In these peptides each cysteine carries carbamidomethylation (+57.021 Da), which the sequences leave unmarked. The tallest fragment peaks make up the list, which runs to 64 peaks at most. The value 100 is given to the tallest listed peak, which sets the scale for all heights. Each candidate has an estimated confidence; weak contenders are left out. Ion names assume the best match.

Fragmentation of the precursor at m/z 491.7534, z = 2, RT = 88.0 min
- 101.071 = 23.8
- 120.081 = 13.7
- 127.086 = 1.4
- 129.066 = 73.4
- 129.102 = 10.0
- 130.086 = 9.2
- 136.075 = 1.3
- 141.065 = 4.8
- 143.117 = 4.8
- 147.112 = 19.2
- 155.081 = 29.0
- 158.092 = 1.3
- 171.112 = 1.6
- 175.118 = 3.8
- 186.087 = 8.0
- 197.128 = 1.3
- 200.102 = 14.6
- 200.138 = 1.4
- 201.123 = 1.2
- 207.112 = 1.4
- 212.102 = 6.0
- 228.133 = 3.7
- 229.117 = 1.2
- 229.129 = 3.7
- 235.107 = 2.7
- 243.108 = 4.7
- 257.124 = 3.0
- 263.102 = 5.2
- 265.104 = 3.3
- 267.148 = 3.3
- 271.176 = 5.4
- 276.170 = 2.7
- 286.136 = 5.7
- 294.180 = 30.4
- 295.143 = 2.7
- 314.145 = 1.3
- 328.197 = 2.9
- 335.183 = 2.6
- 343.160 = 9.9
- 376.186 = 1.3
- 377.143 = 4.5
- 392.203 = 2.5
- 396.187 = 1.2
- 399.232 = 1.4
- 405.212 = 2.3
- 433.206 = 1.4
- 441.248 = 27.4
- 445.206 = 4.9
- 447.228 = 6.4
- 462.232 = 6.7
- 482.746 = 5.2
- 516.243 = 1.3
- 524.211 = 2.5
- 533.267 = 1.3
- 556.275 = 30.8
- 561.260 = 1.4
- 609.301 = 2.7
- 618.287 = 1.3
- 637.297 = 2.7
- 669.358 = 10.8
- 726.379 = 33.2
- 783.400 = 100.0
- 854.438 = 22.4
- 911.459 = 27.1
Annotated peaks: {"y1": 147.11, "y2": 294.18, "y3": 441.25, "y4": 556.28, "y5": 669.36, "y5++": 335.18, "y6": 726.38, "y7": 783.40, "y7++": 392.20, "y8": 854.44, "y9": 911.46, "b2": 129.07, "b3": 200.10, "b4": 257.12, "b5": 314.15, "y1-H2O": 129.10, "y1-NH3": 130.09, "y2-H2O": 276.17, "y9-H2O++": 447.23, "a2": 101.07, "a4": 229.13, "precursor-H2O++": 482.75, "int(GI-CO)": 143.12, "int(GI)": 171.11, "int(GAG)": 186.09, "int(ID-CO)": 201.12, "int(GGI)": 228.13, "int(ID)": 229.12, "int(DF-CO)": 235.11, "int(GAGG)": 243.11, "int(DF)": 263.10, "int(FF-CO)": 267.15, "int(GID)": 286.14, "int(FF)": 295.14, "int(GGID)": 343.16, "int(IDF)": 376.19, "int(GIDF)": 433.21, "imm(F)": 120.08}
Top candidate: AGAGGIDFFK - very strong
Modifications: none
Calculated mass: 981.4920 Da
Explained intensity: 84%
Bonds covered: 9 of 9
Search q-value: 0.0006
Neutral mass: 981.492 Da
Stretches of unproven order: none

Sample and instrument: Proteins were subjected to digestion with trypsin. Instrument used: Q Exactive HF.